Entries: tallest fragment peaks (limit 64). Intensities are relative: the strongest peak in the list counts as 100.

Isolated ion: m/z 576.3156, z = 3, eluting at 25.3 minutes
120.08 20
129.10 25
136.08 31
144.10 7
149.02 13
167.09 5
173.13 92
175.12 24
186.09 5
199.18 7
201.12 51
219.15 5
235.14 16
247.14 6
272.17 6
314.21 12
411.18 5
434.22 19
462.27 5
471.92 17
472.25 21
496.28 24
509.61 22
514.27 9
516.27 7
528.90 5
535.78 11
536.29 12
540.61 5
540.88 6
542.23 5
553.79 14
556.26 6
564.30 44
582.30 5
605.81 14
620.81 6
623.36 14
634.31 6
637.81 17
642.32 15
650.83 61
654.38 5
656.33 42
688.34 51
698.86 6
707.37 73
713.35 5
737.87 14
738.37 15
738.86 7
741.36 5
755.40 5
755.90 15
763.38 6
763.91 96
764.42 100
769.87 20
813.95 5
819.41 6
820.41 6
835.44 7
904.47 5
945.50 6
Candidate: TVIIH[+57.0215]DRPDITHPR, 0.65; alternatively TVIIHD[+57.0215]RPDITHPR, 0.10
Too few site-determining ions to place the modification firmly.
Observed mass: 1725.925 Da
Ions assigned (top candidate):
- 173.13: a2
- 175.12: y1
- 201.12: b2
- 272.17: y2
- 314.21: b3
- 471.92: y11³⁺
- 472.25: y11³⁺ iso1
- 496.28: y8²⁺
- 509.61: y12³⁺
- 553.79: y9²⁺
- 623.36: y5
- 642.32: y10-NH3²⁺
- 650.83: y10²⁺
- 698.86: y11-NH3²⁺
- 707.37: y11²⁺
- 755.40: y12-NH3²⁺
- 763.91: y12²⁺
- 764.42: y12²⁺ iso1
- 835.44: y7

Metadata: Origin (species): Homo sapiens. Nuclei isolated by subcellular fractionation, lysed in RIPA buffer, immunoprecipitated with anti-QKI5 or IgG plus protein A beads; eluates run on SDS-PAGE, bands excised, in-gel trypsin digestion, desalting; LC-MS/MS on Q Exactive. Proteins were subjected to digestion with trypsin. Mass spectrometer Q Exactive, fragmentation HCD.